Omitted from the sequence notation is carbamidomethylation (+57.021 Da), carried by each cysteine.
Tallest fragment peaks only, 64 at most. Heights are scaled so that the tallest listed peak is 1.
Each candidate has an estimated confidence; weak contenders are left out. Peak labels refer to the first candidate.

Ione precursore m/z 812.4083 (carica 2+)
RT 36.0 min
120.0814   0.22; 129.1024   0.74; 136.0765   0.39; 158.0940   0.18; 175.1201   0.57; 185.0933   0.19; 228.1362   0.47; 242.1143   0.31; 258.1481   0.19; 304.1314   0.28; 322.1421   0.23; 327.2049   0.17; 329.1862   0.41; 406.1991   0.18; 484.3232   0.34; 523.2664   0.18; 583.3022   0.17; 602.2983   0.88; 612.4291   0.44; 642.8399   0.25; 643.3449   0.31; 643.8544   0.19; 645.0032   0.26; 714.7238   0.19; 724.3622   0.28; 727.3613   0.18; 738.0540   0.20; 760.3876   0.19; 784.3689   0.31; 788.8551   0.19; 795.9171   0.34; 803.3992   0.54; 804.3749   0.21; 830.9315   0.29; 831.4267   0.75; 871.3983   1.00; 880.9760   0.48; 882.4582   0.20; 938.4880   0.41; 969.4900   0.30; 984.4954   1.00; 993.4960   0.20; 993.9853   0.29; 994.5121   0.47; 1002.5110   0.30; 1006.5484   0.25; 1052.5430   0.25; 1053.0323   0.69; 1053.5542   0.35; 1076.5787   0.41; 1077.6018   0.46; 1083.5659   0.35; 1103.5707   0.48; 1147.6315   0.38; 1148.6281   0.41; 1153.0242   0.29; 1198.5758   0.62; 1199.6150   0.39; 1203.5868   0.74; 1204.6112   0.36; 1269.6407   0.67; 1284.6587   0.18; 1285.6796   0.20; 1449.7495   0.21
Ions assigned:
175.12  y1
583.30  y5
727.36  y7
784.37  y8
871.40  y9
984.50  y10
1083.57  y11
1198.58  y12
1269.64  y13
242.11  b3
158.09  y1-NH3
803.40  prec-H2O++
258.15  int(LSG)
Sequence: GPSIADVLSGGSHGVDR
ID confidence: confident, 99%
Chemical formula: C67H110N22O25
Mass error: +0.5 ppm
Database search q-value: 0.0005
Measured neutral mass: 1622.802 Da

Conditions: Proteins were cut into peptides with trypsin. The spectra come from LTQ Orbitrap Elite, and fragmentation was by HCD.